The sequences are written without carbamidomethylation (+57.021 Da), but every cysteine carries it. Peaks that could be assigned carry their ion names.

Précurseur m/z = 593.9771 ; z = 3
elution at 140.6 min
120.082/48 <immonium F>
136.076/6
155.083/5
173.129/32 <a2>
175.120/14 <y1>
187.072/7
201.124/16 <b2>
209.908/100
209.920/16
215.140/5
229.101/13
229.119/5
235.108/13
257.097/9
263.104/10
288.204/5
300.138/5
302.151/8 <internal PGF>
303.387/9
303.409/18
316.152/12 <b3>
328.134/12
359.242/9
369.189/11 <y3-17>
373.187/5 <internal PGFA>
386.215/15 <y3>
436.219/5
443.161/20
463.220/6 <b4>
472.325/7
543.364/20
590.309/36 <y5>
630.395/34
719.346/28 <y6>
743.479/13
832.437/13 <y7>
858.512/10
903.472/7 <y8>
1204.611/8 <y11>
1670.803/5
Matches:
1. SLDFLPGFALEGFPNR, 0.99
Elemental formula: C84H122N20O23 | Mass error: +5.8 ppm | Intensity explained: 42% | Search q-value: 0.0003 | Precursor neutral mass: 1778.909 Da | Order taken from the database: S1-L2, P6-F8, G12-F13, P14-N15

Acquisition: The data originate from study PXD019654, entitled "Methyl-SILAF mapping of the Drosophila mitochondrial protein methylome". Source organism: Drosophila melanogaster. The proteins had been digested by trypsin. MS2 fragmentation method: HCD.